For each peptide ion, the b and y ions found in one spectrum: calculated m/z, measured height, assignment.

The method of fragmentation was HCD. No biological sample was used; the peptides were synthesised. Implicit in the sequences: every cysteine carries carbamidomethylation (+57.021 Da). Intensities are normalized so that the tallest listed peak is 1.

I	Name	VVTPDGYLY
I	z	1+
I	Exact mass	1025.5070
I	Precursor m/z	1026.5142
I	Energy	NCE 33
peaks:
199.144 / 0.30 "b_2"
295.165 / 0.14 "y_2"
300.192 / 0.19 "b_3"
458.229 / 0.02 "y_3"
512.271 / 0.02 "b_5"
515.250 / 0.01 "y_4"
569.293 / 0.06 "b_6"
727.330 / 1.00 "y_6"
732.356 / 0.20 "b_7"
828.377 / 0.33 "y_7"
845.440 / 0.07 "b_8"
$$$$

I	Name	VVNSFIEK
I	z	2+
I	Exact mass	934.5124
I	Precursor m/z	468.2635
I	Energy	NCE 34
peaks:
147.113 / 1.00 "y_1"
199.144 / 0.16 "b_2"
276.155 / 0.29 "y_2"
389.239 / 0.26 "y_3"
536.308 / 0.10 "y_4"
623.340 / 0.84 "y_5"
737.383 / 0.70 "y_6"
836.451 / 0.22 "y_7"
$$$$

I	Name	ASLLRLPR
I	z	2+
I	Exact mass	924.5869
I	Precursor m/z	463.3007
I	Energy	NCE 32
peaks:
159.076 / 0.30 "b_2"
175.119 / 1.00 "y_1"
271.176 / 0.10 "b_5(2+)"
272.172 / 0.51 "y_2"
327.719 / 0.08 "b_6(2+)"
384.266 / 0.20 "y_6(2+)"
385.256 / 0.52 "y_3"
427.782 / 0.15 "y_7(2+)"
541.357 / 0.46 "y_4"
654.441 / 0.28 "y_5"
751.482 / 0.39 "b_7"
$$$$

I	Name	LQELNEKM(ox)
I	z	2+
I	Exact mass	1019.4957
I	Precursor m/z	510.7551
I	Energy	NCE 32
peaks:
166.053 / 0.56 "y_1"
242.150 / 0.78 "b_2"
294.148 / 0.46 "y_2"
325.663 / 0.03 "y_5(2+)"
371.193 / 0.27 "b_3"
423.191 / 0.23 "y_3"
454.213 / 0.04 "y_7(2+)"
484.277 / 0.03 "b_4"
537.234 / 0.43 "y_4"
650.318 / 0.38 "y_5"
779.360 / 1.00 "y_6"
855.457 / 0.03 "b_7"
907.419 / 0.10 "y_7"
$$$$